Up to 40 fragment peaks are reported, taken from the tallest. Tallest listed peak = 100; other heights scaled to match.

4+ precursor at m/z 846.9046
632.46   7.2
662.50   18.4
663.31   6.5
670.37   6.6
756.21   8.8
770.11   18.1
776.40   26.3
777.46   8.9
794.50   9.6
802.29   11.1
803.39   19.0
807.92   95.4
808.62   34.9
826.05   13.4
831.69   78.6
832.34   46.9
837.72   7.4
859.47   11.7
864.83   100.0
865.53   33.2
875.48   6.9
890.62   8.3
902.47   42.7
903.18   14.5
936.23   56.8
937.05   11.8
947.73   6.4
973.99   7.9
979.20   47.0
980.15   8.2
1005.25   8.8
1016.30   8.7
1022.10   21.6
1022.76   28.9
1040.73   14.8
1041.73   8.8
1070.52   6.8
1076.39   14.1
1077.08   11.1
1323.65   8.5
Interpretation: SAYEETIVANNLANDLRPNEANAEDHVESAK, 0.50; else SAYEETIVANNLANDIRPNEANAEDHVESAK, 0.50
Measured neutral mass: 3383.589 Da
Fragment matches under the best match: y24+++ = 864.83, y22+++ = 807.92, y23+++ = 831.69, y26+++ = 936.23, y27+++ = 979.20, y25+++ = 902.47, b7-H2O+ = 776.40, b15++ = 803.39, y19++ = 1040.73, y29+++ = 1076.39, b7+ or b15-H2O++ = 794.50, b7-H2O+ isotope = 777.46, y18++ = 1005.25, y16++ = 890.62, y17+++ = 632.46, b8-H2O+ = 875.48, y6+ = 670.37

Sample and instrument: Organisms in this study: Bathymodiolus thermophilus and Bathymodiolus azoricus. Recorded for this sample: material: gill tissue. Proteolysis: trypsin. Fragment tolerance: 0.5 m/z.